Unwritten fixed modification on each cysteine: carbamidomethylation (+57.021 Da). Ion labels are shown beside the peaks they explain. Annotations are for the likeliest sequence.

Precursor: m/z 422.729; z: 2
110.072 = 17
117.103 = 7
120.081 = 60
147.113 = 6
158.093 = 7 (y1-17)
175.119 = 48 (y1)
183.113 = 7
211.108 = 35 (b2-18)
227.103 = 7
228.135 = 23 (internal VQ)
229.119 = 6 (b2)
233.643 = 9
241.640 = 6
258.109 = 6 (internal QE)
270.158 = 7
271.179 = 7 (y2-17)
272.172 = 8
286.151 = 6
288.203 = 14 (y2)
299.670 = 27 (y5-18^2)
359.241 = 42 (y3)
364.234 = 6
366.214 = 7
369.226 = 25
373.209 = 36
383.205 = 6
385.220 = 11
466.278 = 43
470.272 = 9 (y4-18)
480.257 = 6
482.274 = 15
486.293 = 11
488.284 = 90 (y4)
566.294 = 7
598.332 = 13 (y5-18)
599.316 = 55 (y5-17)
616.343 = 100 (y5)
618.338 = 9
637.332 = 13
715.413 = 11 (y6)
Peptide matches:
  [+42.0106]-SVQEALR - 0.90
Calculated monoisotopic mass: 843.4450 Da; Matched intensity: 60%; From protein: Ketohexokinase (KHK, P50053); Organism: Homo sapiens; Measured neutral mass: 843.443 Da

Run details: The origin of the sample is Homo sapiens. Proteins were cut into peptides with trypsin. Fragmentation method: HCD.